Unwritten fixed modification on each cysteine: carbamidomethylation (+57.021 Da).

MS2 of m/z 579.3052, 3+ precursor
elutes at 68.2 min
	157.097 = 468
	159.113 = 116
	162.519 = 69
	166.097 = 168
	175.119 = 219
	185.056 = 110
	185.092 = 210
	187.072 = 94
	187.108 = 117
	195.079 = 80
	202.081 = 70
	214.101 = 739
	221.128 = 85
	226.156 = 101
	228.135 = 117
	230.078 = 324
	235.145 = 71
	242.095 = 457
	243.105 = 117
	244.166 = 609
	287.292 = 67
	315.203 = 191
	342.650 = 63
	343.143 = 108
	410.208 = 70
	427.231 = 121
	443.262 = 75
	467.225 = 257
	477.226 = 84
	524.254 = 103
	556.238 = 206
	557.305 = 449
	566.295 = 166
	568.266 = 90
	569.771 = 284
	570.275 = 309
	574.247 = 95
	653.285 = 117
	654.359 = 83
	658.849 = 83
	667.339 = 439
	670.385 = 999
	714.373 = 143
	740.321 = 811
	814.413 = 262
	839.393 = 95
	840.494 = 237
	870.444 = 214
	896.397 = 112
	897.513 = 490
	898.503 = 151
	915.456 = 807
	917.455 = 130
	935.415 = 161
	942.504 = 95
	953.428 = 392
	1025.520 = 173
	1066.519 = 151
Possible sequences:
#1 SPPAGGTGDVGGILNQAPK, almost certain
Mods: none
Formula: C74H122N22O26
Monoisotopic mass: 1734.8901 Da
Precursor error: +2.1 ppm
Intensity explained: 46%
Bonds covered: 13 of 18
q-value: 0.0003
Residues whose order the peaks leave open: S1-P2, P3-G5, G8-D9, P18-K19
Fragment assignments:
* 157.10 = a2
* 185.09 = b2
* 226.16 = y2-H2O
* 228.14 = LN internal
* 244.17 = y2
* 315.20 = y3
* 410.21 = b5
* 427.23 = LNQA internal
* 443.26 = y4
* 467.23 = b6
* 557.31 = y5
* 568.27 = b7
* 670.39 = y6
* 740.32 = b9
* 839.39 = b10
* 840.49 = y8
* 897.51 = y9
* 935.42 = b12-H2O
* 953.43 = b12
* 1066.52 = b13

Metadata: Species listed for the study: Ramazzottius varieornatus and Hypsibius exemplaris. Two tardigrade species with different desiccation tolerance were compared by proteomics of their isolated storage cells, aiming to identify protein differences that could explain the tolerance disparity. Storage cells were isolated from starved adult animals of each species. The sample: material: storage cells; treatment: starved 48 h. Proteolysis was carried out with trypsin. MS2 spectra: HCD, acquired on Orbitrap Exploris 480.